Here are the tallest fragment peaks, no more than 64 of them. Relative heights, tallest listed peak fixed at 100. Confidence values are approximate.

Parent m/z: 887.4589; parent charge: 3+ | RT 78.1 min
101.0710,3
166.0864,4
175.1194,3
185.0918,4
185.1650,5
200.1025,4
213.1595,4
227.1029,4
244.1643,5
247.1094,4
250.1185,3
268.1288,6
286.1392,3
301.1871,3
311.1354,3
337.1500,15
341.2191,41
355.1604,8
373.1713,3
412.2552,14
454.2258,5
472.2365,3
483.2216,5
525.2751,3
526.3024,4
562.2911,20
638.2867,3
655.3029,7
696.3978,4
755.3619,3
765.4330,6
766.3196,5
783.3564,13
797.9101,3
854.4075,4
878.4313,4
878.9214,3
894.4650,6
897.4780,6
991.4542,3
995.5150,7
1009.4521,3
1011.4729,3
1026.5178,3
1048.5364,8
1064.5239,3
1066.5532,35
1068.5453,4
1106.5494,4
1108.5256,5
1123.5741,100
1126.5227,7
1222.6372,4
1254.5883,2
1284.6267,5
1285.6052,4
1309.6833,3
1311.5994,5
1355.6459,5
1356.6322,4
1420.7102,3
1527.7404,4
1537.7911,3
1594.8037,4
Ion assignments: 244.1643 y2, 526.3024 y5, 696.3978 y7, 897.4780 y9, 1026.5178 y10, 1123.5741 y11, 562.2911 y11++, 1222.6372 y12, 1309.6833 y13, 1594.8037 y16, 797.9101 y16++, 213.1595 b2, 341.2191 b3, 412.2552 b4, 765.4330 b8, 894.4650 b9, 995.5150 b10, 1066.5532 b11, 1537.7911 b16, 1106.5494 y11-NH3, 1048.5364 b11-H2O, 1420.7102 b15-H2O, 185.1650 a2, 185.0918 internal-PS, 200.1025 internal-QA, 227.1029 internal-PE, 268.1288 internal-PST-H2O, 286.1392 internal-PST, 373.1713 internal-AETA, 472.2365 internal-PSTSV, 483.2216 internal-PQGAE, 101.0710 imm. Q
Matches: {"VIQAPQGAETAPSTSVPENSGLGQPPK": "firm, 99%"}
Modified residues: none | Formula: C114H186N32O41 | Theoretical neutral mass: 2659.3453 Da | Explained intensity: 69% | Observed mass: 2659.355 Da

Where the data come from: The protein sample was treated with trypsin for digestion. Fragmentation: HCD; instrument: Orbitrap Exploris 480.